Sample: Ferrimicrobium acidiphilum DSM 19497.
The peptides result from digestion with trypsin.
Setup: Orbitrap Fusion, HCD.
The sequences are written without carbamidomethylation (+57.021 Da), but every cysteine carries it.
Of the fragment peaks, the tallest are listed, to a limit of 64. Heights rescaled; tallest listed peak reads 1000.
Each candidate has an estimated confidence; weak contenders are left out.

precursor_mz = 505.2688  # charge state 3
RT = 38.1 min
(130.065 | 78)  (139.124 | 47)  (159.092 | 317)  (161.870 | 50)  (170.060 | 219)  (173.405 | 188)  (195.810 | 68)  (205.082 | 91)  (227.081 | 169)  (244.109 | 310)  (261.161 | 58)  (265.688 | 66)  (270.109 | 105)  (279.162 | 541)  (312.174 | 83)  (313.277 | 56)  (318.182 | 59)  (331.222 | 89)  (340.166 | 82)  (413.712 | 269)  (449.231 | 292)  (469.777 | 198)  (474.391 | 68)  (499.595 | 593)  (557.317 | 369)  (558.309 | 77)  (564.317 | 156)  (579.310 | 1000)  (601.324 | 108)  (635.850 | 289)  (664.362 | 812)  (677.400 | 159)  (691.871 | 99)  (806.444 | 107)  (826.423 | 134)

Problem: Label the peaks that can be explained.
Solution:
y2+ +RR	331.222
y4+ +PE	557.317
y4++	279.162
y7+ +PGD	826.423
y7++	413.712
y8++ +A	449.231
y10++ +FL	579.310
y11++ +I	635.850
y12++ +G	664.362
b2+ +WG	244.109
p-NH3+++	499.595
internal-IF	261.161
internal-PGD	270.109
internal-GIF	318.182
imm(W)	159.092

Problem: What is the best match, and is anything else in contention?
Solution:
* WGIFLAPGDPERR | near certain, 99%

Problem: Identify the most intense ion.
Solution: Identity of m/z 579.310: y10++ - the last 10 residues (FLAPGDPERR), charge 2+.

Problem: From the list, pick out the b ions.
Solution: b2.

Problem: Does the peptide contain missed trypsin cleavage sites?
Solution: Yes: after R12 (1 in all).

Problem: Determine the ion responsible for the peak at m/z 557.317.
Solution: The peak at m/z 557.317 is y4+: the last 4 residues (PERR), charge 1+.